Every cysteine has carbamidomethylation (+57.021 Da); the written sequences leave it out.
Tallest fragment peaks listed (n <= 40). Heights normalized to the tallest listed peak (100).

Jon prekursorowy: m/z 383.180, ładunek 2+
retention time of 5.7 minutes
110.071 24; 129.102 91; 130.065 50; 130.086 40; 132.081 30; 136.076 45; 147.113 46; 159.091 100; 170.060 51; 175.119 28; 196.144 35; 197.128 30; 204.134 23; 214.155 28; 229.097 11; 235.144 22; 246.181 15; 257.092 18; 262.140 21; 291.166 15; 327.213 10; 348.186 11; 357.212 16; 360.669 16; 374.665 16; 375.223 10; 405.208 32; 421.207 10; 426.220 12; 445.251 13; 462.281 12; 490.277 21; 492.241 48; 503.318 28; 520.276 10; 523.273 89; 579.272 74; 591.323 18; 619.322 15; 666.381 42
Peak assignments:
mz,ion
129.102,y1-H2O+
130.086,y1-NH3+
147.113,y1+
159.091,Imm-W
204.134,y2+
291.166,y3+
348.186,y4+
374.665,prec-NH3++
405.208,y5+
492.241,y6+
579.272,y7+
Assignment: WSSGGSGK (confident)
Intensity explained: 40%
Bond coverage: 7 of 7
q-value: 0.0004
Protein match: Golgi to ER traffic protein 4 homolog (GET4, Q7L5D6)

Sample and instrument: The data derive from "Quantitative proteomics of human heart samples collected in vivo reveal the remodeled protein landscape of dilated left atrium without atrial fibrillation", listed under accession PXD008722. Source species: Homo sapiens. Peptides were generated by digestion with trypsin. Acquisition details: instrument Q Exactive, fragmentation HCD.